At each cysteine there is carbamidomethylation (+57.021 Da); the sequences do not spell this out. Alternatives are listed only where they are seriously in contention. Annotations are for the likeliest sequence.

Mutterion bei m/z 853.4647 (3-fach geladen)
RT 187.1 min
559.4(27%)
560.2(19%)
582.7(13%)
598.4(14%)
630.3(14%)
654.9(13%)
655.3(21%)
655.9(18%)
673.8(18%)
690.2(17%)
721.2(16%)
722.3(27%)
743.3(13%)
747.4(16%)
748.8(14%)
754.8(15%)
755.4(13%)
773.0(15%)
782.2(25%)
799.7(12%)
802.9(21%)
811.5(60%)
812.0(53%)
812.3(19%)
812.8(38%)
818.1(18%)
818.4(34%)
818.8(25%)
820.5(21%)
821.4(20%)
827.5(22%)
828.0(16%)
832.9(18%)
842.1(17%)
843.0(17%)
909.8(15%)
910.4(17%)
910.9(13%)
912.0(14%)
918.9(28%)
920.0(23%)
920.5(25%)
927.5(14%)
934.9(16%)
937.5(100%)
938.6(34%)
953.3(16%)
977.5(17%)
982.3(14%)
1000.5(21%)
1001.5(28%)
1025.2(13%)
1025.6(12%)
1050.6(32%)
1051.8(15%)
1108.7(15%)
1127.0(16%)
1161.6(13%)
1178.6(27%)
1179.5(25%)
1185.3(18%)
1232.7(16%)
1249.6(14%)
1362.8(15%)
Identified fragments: y8 (937.5); b14++ (811.5); y8 isotope (938.6); y9 (1050.6); y6 (722.3); y5 (559.4); y10 (1178.6); y8-NH3 (920.5); y10 isotope (1179.5); b11++ (655.3); b17++ (1000.5); y12 or b12-H2O (1362.8); y9 isotope (1051.8); y11 (1249.6); b5 (598.4); y10-NH3 (1161.6)
First choice: VDLNRPMKEILAQLSQYPVSTR (confidence 90%)
Mods: none | Molecular formula: C112H188N32O34S | Bond coverage: 7 of 21 | Precursor neutral mass: 2557.372 Da | Residues the ladder does not order: V1-R5, P6-L11, S15-Q16, P18-R22

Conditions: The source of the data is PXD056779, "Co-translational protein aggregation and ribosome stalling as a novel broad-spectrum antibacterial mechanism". Sample source (organism): Escherichia coli. Sample conditions: material: cells. Cleaved with trypsin. The mass spectrometer used for acquisition was LTQ Orbitrap Elite. Fragments were measured at unit resolution, so match them within 0.5 m/z.